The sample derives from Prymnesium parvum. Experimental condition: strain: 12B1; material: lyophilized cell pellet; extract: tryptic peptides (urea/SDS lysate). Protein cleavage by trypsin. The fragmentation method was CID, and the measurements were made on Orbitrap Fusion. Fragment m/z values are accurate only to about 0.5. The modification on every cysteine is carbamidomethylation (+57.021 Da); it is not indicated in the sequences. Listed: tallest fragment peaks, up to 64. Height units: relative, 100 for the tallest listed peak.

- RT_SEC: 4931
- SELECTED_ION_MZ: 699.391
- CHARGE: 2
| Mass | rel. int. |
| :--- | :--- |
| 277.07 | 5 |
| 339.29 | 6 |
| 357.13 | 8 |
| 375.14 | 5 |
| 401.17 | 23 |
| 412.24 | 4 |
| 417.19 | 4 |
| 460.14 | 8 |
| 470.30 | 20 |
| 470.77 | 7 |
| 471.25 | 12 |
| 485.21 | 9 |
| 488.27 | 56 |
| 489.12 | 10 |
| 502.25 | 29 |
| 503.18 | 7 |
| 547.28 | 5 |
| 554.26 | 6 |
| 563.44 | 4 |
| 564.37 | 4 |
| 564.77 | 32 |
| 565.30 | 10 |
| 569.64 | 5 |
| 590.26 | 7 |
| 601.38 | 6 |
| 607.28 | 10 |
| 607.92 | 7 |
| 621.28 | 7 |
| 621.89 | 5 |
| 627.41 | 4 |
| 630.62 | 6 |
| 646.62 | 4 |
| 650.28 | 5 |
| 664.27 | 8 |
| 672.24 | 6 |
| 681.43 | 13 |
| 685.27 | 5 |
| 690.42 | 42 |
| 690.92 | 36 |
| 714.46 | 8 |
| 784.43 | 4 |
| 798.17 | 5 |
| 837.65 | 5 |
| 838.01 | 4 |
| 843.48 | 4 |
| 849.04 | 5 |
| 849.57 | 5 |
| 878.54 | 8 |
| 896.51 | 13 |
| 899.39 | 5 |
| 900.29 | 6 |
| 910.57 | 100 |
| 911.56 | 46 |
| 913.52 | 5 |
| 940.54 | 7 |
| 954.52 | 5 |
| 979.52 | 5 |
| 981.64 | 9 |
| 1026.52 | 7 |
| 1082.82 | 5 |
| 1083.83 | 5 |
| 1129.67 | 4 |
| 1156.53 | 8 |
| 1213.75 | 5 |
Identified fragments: 401.17 is y3 +PER, 502.25 is y4 +T, 601.38 is y5 +V, 714.46 is y6 +L, 910.57 is y8 +PV, 981.64 is y9 +A, 1213.75 is y11 +MT, 607.28 is y11^2+, 417.19 is b4, 488.27 is b5 +A, 896.51 is b9, 485.21 is y4-NH3, 470.30 is b5-H2O, 878.54 is b9-H2O, 979.52 is b10-H2O, 460.14 is a5, 690.42 is precursor-H2O^2+, 489.12 is b5 isotope, 503.18 is y4 isotope, 911.56 is y8 isotope
Peptide candidates:
#1 IAMTAPVLVTPER, confident
Modified residues: none
Chemical formula: C62H108N16O18S
Monoisotopic mass: 1396.7748 Da
Bond coverage: 7 of 12
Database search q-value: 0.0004
Protein match: Heme-binding protein 2 (AB1Y20_015529, A0AB34K0H8)
Location: 74-86
Organism: Prymnesium parvum
Order not fixed by the main ion series: I1-A2, M3-T4, P6-V7, P11-R13